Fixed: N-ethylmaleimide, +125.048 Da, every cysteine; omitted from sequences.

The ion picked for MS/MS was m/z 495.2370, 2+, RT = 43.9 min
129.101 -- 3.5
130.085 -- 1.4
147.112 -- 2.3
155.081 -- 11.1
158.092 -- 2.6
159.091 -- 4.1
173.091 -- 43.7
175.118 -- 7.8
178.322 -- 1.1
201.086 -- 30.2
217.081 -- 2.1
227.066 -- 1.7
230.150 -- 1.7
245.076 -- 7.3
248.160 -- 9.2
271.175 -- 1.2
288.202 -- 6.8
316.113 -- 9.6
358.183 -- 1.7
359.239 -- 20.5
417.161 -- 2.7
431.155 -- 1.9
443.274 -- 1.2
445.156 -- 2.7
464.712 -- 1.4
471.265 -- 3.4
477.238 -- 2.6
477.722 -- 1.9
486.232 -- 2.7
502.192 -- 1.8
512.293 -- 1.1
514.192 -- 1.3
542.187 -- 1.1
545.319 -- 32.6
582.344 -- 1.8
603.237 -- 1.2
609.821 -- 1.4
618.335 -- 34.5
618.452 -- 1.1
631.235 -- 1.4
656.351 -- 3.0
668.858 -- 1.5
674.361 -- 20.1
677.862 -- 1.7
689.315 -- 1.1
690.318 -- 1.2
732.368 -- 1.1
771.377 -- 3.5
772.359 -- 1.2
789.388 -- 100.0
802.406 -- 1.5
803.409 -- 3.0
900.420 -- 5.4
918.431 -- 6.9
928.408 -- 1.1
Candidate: AEDEWALR, confident, 99%
Modifications: none
Formula: C43H64N12O15
Bonds covered: 7 of 7
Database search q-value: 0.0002
Precursor neutral mass: 988.459 Da
Ions assigned:
129.101 -- 3.5 unknown
130.085 -- 1.4 unknown
147.112 -- 2.3 unknown
155.081 -- 11.1 unknown
158.092 -- 2.6 y1-NH3
159.091 -- 4.1 imm(W)
173.091 -- 43.7 a2
175.118 -- 7.8 y1
178.322 -- 1.1 unknown
201.086 -- 30.2 b2
217.081 -- 2.1 int. ED-CO
227.066 -- 1.7 int. ED-H2O
230.150 -- 1.7 unknown
245.076 -- 7.3 int. ED
248.160 -- 9.2 unknown
271.175 -- 1.2 y2-NH3
288.202 -- 6.8 y2
316.113 -- 9.6 b3
358.183 -- 1.7 unknown
359.239 -- 20.5 y3
417.161 -- 2.7 a4
431.155 -- 1.9 int. DEW
443.274 -- 1.2 unknown
445.156 -- 2.7 b4
464.712 -- 1.4 unknown
471.265 -- 3.4 unknown
477.238 -- 2.6 unknown
477.722 -- 1.9 unknown
486.232 -- 2.7 prec-H2O^2+
502.192 -- 1.8 int. DEWA
512.293 -- 1.1 unknown
514.192 -- 1.3 unknown
542.187 -- 1.1 unknown
545.319 -- 32.6 y4
582.344 -- 1.8 unknown
603.237 -- 1.2 a5
609.821 -- 1.4 unknown
618.335 -- 34.5 unknown
618.452 -- 1.1 unknown
631.235 -- 1.4 b5
656.351 -- 3.0 y5-H2O
668.858 -- 1.5 unknown
674.361 -- 20.1 y5
677.862 -- 1.7 unknown
689.315 -- 1.1 unknown
690.318 -- 1.2 unknown
732.368 -- 1.1 unknown
771.377 -- 3.5 y6-H2O
772.359 -- 1.2 y6-NH3
789.388 -- 100.0 y6
802.406 -- 1.5 unknown
803.409 -- 3.0 unknown
900.420 -- 5.4 y7-H2O
918.431 -- 6.9 y7
928.408 -- 1.1 unknown

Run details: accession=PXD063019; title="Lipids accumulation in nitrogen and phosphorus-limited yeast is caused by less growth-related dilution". Organisms in this study: Yarrowia lipolytica and Rhodotorula toruloides. Proteolytic enzyme: trypsin. Dissociation method: HCD.